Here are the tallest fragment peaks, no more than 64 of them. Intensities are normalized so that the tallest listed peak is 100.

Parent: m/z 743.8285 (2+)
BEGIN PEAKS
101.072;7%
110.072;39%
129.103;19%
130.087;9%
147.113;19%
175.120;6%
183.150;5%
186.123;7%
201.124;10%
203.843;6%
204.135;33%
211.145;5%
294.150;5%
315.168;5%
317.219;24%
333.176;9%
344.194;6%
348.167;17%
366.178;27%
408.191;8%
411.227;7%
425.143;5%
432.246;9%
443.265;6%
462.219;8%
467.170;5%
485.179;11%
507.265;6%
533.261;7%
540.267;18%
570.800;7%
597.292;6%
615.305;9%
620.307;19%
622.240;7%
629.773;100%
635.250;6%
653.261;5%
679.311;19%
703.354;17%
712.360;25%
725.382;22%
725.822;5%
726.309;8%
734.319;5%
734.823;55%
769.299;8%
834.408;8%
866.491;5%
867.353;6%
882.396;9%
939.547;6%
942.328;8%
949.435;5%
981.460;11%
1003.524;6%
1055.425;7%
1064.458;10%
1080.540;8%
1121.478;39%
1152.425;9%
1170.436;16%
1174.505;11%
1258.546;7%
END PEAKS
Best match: EVHGN[+0.9840]DVDGMDLGK - almost certain
Modifications: deamidation on N5
Mass error: +1.3 ppm
Share of listed intensity explained: 64%
Bonds covered: 11 of 13
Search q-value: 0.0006
Observed mass: 1485.642 Da
Fragment annotation: 147.113 (y1+), 204.135 (y2+), 317.219 (y3+), 432.246 (y4+), 620.307 (y6+), 834.408 (y8+), 949.435 (y9+), 1064.458 (y10+), 1121.478 (y11+), 1258.546 (y12+), 629.773 (y12++), 679.311 (y13++), 366.178 (b3+), 653.261 (b6+), 867.353 (b8+), 1055.425 (b10+), 1170.436 (b11+), 129.103 (y1-H2O+), 130.087 (y1-NH3+), 186.123 (y2-H2O+), 348.167 (b3-H2O+), 635.250 (b6-H2O+), 734.319 (b7-H2O+), 1152.425 (b11-H2O+), 201.124 (a2+), 734.823 (prec-H2O++), 425.143 (int. HGN[+0.9840]D), 110.072 (immonium H)

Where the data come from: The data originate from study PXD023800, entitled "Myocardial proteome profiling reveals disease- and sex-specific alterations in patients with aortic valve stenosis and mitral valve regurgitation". The specimen is from Homo sapiens. Experimental condition: run type: pooled QC; method: Q Exactive HF-X, label-free data-dependent acquisition, unfractionated. The peptides result from digestion with trypsin. Fragmentation type: HCD.